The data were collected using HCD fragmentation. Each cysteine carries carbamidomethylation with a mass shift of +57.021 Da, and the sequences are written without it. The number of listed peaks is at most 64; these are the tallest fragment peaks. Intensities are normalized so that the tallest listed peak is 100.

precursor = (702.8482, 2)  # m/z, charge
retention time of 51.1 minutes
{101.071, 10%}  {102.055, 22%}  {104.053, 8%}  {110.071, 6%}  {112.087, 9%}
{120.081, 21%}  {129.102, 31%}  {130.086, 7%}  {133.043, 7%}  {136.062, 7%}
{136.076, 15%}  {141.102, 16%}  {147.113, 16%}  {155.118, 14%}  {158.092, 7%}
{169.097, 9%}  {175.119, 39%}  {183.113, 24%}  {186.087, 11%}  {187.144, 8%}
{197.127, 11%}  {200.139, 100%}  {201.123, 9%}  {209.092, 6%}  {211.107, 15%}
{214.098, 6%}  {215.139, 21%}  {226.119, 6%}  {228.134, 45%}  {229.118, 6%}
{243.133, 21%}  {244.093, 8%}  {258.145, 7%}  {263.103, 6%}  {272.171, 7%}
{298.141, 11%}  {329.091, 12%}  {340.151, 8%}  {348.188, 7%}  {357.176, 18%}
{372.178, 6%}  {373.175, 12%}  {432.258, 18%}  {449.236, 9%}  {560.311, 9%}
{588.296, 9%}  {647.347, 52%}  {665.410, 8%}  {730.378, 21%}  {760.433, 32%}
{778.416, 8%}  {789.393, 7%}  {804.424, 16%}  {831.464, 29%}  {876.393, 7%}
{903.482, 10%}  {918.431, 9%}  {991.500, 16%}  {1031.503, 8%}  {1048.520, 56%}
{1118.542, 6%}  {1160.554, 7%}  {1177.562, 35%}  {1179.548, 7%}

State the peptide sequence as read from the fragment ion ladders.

The precursor at m/z 702.8482, charge 2+, has a neutral mass of 1403.682 Da.

y ions read from the C-terminal end; the starting point is water plus a proton (19.018):
y1 175.119: +156.101 = R
y? 432.258: +257.139 = a gap that could be E + K, or R + T
y? 560.311: +128.053 = Q
y? 647.347: +87.036 = S
y? 760.433: +113.086 = L/I
y? 831.464: +71.031 = A
y? 991.500: +160.036 = C(+57.02)
y? 1048.520: +57.020 = G
y? 1177.562: +129.042 = E
Spacing between the final y ion and MH+: 227.13 = a gap that could be A + R, or L/I + N, or Q + V

b series (read from the N-terminus; start 1.007, a proton):
b2 228.134: +227.127 = a gap that could be A + R, or L/I + N, or Q + V
b3 357.176: +129.042 = E

Reading, N- to C-terminus: {227.127}EGCALSQ{257.139}R (unresolved stretches are given as masses). Leu and Ile weigh the same, so both are written L.

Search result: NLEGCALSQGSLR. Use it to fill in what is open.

The gap of 227.127 is NL, calculated 227.127.
The gap of 257.139 is GSL, calculated 257.138.
Whole peptide: calculated 1403.683 Da, measured 1403.682.

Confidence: 99%
Peak labels: 175.12 (y1) | 432.26 (y4) | 560.31 (y5) | 647.35 (y6) | 760.43 (y7) | 831.46 (y8) | 991.50 (y9) | 1048.52 (y10) | 1177.56 (y11) | 228.13 (b2) | 357.18 (b3) | 158.09 (y1-NH3) | 1031.50 (y10-NH3) | 211.11 (b2-NH3) | 340.15 (b3-NH3) | 200.14 (a2) | 183.11 (int(LS-H2O)) | 186.09 (int(QG)) | 201.12 (int(LS)) | 215.14 (int(LE-CO)) | 243.13 (int(LE)) | 258.15 (int(GSL)) | 101.07 (imm(Q)) | 102.06 (imm(E)) | 112.09 (imm(R-NH3)) | 133.04 (imm(C(cam)))